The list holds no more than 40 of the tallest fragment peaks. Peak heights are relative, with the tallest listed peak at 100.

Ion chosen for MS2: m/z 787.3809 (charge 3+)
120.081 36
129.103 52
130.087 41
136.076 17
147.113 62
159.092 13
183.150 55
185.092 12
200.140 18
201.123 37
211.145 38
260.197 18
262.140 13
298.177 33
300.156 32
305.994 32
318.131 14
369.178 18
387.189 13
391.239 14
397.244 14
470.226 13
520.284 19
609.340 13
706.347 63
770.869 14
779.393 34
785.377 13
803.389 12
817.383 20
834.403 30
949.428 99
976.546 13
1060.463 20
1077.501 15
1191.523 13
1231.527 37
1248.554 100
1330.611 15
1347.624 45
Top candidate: ADISTEVSPIVGNQN[Deamidated]QGEEMIK, confident, 98%
Modified residues: deamidation on N15
Theoretical neutral mass: 2359.1213 Da
Intensity explained: 88%
Bonds covered: 14 of 21
Protein's organism: Clostridioides difficile
Observed mass: 2359.121 Da
Residues whose order the peaks leave open: A1-I3, T5-S8, P9-I10, G17-E18
Ion assignments: 129.103 is y1-H2O; 130.087 is y1-NH3; 147.113 is y1; 183.150 is internal PI-CO; 185.092 is internal SP; 201.123 is internal IS; 211.145 is internal PI; 260.197 is y2; 298.177 is internal SPI; 300.156 is b3; 318.131 is internal STE; 369.178 is b4-H2O; 387.189 is b4; 391.239 is y3; 397.244 is internal VSPI; 470.226 is b5-H2O; 520.284 is y4; 609.340 is internal PIVGNQ; 706.347 is y6; 770.869 is y14-NH3^2; 779.393 is y14^2; 785.377 is b8-H2O; 803.389 is b8; 817.383 is y7-NH3; 834.403 is y7; 949.428 is y8; 1060.463 is y9-NH3; 1077.501 is y9; 1191.523 is y10; 1231.527 is y11-NH3; 1248.554 is y11; 1330.611 is y12-NH3; 1347.624 is y12

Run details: Species of origin: Clostridioides difficile 630. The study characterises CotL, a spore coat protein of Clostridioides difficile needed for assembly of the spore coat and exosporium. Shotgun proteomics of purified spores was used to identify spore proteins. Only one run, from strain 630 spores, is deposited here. Sample conditions: strain: 630; material: spores; extract: total spore proteins, urea 8 M. Proteins were subjected to digestion with trypsin. Tandem mass spectra were obtained on Q Exactive HF by means of HCD fragmentation.